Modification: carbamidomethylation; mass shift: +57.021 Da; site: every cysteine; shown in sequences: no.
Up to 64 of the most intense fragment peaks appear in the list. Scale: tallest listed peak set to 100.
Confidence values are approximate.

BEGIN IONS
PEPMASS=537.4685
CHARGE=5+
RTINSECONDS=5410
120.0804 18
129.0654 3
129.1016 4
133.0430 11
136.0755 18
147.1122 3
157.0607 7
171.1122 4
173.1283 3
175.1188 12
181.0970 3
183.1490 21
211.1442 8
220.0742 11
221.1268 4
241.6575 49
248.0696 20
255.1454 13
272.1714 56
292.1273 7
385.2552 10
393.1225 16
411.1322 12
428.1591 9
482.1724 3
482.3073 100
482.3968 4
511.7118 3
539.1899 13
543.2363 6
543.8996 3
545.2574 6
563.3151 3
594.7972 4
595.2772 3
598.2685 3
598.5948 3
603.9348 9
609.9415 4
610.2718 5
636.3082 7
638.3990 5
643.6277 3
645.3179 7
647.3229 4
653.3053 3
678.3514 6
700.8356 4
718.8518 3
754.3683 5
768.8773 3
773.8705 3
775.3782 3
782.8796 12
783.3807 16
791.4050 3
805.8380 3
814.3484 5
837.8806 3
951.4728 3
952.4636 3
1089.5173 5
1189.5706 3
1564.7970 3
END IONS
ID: CSYQPTMEGVHTVHVTFAGVPIPR [90%]
Molecular formula: C119H183N33O34S2
Theoretical neutral mass: 2682.3047 Da
Share of listed intensity explained: 70%
Bond coverage: 10 of 23
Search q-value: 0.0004
Protein's organism: Homo sapiens
Precursor neutral mass: 2682.306 Da
Order not shown by the fragments: C1-S2, P5-H14, V15-T16, F17-A18, G19-V20
Peak labels:
* 120.08 = imm F
* 129.07 = int. AG
* 133.04 = a1
* 136.08 = imm Y
* 175.12 = y1
* 183.15 = int. PI-CO
* 211.14 = int. PI
* 220.07 = a2
* 241.66 = y4(2+)
* 248.07 = b2
* 255.15 = y2-NH3
* 272.17 = y2
* 292.13 = int. YQ
* 385.26 = y3
* 393.12 = b3-H2O
* 411.13 = b3
* 482.31 = y4
* 539.19 = b4
* 543.24 = b14(3+)
* 609.94 = b16(3+)
* 610.27 = b16(3+) isotope
* 638.40 = y6
* 805.84 = b14-NH3(2+)
* 814.35 = b14(2+)

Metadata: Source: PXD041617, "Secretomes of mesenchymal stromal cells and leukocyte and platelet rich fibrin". The biological material was derived from Homo sapiens. Sample details: material: L-PRF conditioned medium; extract: conditioned medium, 3 kDa ultrafiltration. Digestion of the proteins employed trypsin. Instrument used: LTQ Orbitrap Elite. Fragmentation used: HCD.